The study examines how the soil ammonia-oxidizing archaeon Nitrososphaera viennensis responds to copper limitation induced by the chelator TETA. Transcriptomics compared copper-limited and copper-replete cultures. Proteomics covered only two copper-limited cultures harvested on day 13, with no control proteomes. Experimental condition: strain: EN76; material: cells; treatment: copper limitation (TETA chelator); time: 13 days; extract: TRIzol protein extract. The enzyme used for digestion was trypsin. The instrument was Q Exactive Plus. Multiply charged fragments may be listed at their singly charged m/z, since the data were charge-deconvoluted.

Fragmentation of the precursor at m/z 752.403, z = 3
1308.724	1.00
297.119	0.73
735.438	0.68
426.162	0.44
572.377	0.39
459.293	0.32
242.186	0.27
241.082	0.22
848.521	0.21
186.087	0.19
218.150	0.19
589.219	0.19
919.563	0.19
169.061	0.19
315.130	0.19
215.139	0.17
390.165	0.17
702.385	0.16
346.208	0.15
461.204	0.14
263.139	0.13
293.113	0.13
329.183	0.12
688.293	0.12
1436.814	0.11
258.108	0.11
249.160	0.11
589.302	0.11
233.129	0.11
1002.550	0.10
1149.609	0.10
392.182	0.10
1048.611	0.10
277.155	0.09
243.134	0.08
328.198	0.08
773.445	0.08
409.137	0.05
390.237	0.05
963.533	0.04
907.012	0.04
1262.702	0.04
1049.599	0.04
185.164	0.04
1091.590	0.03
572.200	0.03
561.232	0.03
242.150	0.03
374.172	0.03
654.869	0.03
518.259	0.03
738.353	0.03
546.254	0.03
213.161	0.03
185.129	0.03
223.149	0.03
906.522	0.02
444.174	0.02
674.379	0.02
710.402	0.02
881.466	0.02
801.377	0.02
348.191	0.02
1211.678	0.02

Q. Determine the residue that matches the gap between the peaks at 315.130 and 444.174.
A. Gap of 129.044 observed, consistent with residue mass 129.043 for glutamate (E).

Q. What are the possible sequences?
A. EGQEYVLKPYEALYLLQAK - 99%

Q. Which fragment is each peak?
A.
218.15,y2
346.21,y3
459.29,y4
572.38,y5
735.44,y6
848.52,y7
919.56,y8
1048.61,y9
1211.68,y10
1308.72,y11
654.87,y11(2+)
1436.81,y12
906.52,y15(2+)
315.13,b3
444.17,b4
328.20,y3-H2O
329.18,y3-NH3
710.40,y12-NH3(2+)
169.06,b2-H2O
297.12,b3-H2O
426.16,b4-H2O
589.22,b5-H2O
688.29,b6-H2O
801.38,b7-H2O
185.13,int. AL
185.16,int. VL-CO
186.09,int. GQ
213.16,int. VL
242.15,int. LQ
242.19,int. LK
249.16,int. LY-CO
258.11,int. QE
263.14,int. YV
277.16,int. LY
293.11,int. EY
348.19,int. ALY
374.17,int. EYV-H2O
390.17,int. PYE
390.24,int. LYL
392.18,int. EYV
461.20,int. PYEA
518.26,int. KPYE

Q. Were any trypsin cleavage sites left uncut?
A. No site was missed.

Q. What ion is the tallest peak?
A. At m/z 1308.724: y11, corresponding to the last 11 residues (PYEALYLLQAK), charge 1+.